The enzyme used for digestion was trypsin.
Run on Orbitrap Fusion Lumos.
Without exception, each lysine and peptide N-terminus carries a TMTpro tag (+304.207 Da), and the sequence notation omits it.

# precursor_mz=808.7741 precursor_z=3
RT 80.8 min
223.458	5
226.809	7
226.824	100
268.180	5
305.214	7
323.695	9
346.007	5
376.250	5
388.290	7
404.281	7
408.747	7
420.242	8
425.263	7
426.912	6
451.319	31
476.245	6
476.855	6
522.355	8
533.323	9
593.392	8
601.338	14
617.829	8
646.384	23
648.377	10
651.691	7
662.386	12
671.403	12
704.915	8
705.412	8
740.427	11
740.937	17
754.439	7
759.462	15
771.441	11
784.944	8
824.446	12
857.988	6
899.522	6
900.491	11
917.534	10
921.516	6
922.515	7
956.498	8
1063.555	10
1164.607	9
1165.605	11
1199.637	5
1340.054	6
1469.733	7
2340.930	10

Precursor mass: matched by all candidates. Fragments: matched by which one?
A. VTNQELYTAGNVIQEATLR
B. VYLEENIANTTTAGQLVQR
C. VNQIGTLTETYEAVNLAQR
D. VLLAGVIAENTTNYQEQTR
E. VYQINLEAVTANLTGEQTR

The answer is C.

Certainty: 0.99
Ion assignments: b3 (646.384), b4 (759.462), y5 (601.338), y10 13C (1165.605), y8 (900.491), y7 (771.441), b6 (917.534), y9 (1063.555), y10 (1164.607), intact tag (305.214), b1 (404.281), b6-H2O (899.522)